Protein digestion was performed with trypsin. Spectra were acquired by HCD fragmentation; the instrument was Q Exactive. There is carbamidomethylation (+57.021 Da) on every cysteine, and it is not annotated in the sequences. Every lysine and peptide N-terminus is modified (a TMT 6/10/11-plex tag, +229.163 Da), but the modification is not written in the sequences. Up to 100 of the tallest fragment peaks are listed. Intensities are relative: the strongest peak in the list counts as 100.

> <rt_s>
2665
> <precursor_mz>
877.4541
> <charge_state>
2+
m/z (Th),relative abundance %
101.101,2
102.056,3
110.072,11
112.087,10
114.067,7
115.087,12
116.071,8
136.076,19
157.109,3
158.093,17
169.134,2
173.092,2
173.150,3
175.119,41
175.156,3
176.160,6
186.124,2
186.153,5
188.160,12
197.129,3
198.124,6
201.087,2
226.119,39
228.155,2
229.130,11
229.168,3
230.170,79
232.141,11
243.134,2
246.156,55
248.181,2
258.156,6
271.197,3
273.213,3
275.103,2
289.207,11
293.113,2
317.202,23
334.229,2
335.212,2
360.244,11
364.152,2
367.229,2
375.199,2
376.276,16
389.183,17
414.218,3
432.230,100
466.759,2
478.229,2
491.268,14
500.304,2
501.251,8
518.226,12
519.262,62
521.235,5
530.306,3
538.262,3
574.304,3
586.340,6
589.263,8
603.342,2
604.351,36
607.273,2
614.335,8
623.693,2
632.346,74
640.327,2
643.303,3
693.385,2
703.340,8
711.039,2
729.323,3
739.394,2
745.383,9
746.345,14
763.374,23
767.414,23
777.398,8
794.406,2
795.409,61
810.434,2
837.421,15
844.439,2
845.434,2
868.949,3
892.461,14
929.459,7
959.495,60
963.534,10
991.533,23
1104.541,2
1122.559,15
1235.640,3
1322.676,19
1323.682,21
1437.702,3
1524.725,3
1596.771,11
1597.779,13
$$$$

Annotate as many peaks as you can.
imm E 102.06, imm R-NH3 112.09, imm Y 136.08, y(1)-H2O+ 157.11, y(1)-NH3+ 158.09, internal-PV-CO 169.13, internal-EA-CO 173.09, y(1)+ 175.12, internal-PV 197.13, internal-PQ-CO 198.12, internal-EA 201.09, internal-PQ 226.12, y(2)-NH3+ 229.13, intact tag 230.17, y(2)+ 246.16, internal-YE-H2O 275.10, a(1)+ 289.21, internal-YE 293.11, b(1)+ 317.20, internal-YEA 364.15, y(3)+ 375.20, internal-PQY 389.18, b(2)-H2O+ 414.22, b(2)+ 432.23, a(3)+ 491.27, b(3)-H2O+ 501.25, internal-PQYE 518.23, b(3)+ 519.26, y(4)-NH3+ 521.24, y(4)+ 538.26, internal-PQYEA 589.26, a(4)+ 604.35, b(4)-H2O+ 614.34, b(4)+ 632.35, y(6)-NH3+ 746.35, y(6)+ 763.37, a(5)+ 767.41, b(5)-H2O+ 777.40, b(5)+ 795.41, y(7)-H2O+ 844.44, b(6)+ 892.46, y(8)+ 959.50, a(7)+ 963.53, b(7)+ 991.53, y(9)-H2O+ 1104.54, y(9)+ 1122.56, y(10)+ 1235.64, y(11)+ 1322.68, y(11)+ 13C 1323.68, y(12)+ 1437.70

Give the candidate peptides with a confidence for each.
SDSLYPVPQYEAR 99%

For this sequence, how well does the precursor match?
Against the calculated m/z of 877.4516, the error is +2.9 ppm.